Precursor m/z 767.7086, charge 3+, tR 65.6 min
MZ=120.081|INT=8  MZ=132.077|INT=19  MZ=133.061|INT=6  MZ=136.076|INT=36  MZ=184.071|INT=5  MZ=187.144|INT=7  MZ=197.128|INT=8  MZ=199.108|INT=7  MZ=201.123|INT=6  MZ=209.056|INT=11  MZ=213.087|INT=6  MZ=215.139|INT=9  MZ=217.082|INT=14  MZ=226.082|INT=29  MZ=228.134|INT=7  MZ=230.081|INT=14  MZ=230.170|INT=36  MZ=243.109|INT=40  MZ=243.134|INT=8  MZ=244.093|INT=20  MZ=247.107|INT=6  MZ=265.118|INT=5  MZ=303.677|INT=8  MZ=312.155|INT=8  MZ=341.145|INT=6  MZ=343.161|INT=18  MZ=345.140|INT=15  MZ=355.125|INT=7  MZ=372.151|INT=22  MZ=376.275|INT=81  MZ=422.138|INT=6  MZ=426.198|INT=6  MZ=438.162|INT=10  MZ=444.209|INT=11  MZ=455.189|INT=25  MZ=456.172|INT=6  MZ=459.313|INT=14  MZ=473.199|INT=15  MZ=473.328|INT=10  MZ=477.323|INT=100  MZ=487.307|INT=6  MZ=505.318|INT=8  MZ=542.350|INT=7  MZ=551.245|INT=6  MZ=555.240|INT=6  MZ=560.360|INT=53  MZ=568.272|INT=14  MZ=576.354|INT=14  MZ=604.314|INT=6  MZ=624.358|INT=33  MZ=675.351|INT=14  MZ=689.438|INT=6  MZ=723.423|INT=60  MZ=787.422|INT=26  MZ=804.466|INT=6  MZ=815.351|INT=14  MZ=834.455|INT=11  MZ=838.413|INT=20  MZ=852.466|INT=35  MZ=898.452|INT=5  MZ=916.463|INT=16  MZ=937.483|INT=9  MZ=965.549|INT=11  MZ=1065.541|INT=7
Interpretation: NQETINDLTDQLEYM(ox)TK(tmt)
Probability correct: 99%
Calculated mass: 2300.1045 Da; Error: -0.2 ppm; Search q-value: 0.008; Source protein: Paramyosin (A0A286QYA2); Order not shown by the fragments: N1-Q2, I5-D7, L8-L12
Fragment assignments:
| m/z | ion |
|---|---|
| 136.076 | imm(Y) |
| 187.144 | internal TI-28 |
| 197.128 | internal TI-18 |
| 215.139 | internal TI |
| 217.082 | internal TD |
| 226.082 | b2-17 |
| 228.134 | internal IN |
| 230.170 | whole tag |
| 243.109 | b2 |
| 243.134 | internal LE |
| 244.093 | internal DQ |
| 303.677 | y3-18(2+) |
| 343.161 | internal IND |
| 345.140 | internal TDQ |
| 355.125 | b3-17 |
| 372.151 | b3 |
| 376.275 | y1 |
| 444.209 | internal TIND |
| 455.189 | b4-18 |
| 456.172 | b4-17 |
| 459.313 | y2-18 |
| 473.199 | b4 |
| 477.323 | y2 |
| 560.360 | y3-64 |
| 568.272 | b5-18 |
| 624.358 | y3 |
| 723.423 | y4-64 |
| 787.422 | y4 |
| 815.351 | b7 |
| 852.466 | y5-64 |
| 898.452 | y5-18 |
| 916.463 | y5 |
| 965.549 | y6-64 |

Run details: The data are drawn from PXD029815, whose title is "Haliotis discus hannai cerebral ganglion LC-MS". Taxon: Haliotis discus hannai. Experimental condition: run type: fraction series; material: cerebral ganglion; time of day: 00:00 (group D) and 12:00 (group L) mixed in TMT set. The proteins had been digested by trypsin. Mass spectrometer: LTQ FT. Fragmentation method: HCD.